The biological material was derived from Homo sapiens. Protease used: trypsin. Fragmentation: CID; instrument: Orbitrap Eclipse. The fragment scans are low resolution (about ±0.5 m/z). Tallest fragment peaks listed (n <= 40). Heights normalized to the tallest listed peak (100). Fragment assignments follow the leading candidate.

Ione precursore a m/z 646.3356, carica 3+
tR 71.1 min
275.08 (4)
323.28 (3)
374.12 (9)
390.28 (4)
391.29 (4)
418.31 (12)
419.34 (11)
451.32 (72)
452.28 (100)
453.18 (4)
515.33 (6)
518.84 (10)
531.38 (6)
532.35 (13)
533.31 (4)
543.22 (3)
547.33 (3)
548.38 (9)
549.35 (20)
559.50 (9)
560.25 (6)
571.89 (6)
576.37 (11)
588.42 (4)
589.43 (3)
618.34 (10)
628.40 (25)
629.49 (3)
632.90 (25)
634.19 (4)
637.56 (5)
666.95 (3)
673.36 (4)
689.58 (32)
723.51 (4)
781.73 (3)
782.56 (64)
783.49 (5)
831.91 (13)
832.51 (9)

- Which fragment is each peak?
  y1 = 451.32, y2 = 588.42, y6²⁺ = 518.84, y7²⁺ = 576.37, y8²⁺ = 632.90, y9²⁺ = 689.58, y10²⁺ = 782.56, y11²⁺ = 831.91, b2 = 275.08, b3 = 374.12, b4 = 560.25, b5 = 673.36, b4-NH3 = 543.22

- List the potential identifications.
  C(cam)NVWILDGDLYHK(tmtpro)
P(correct): 0.99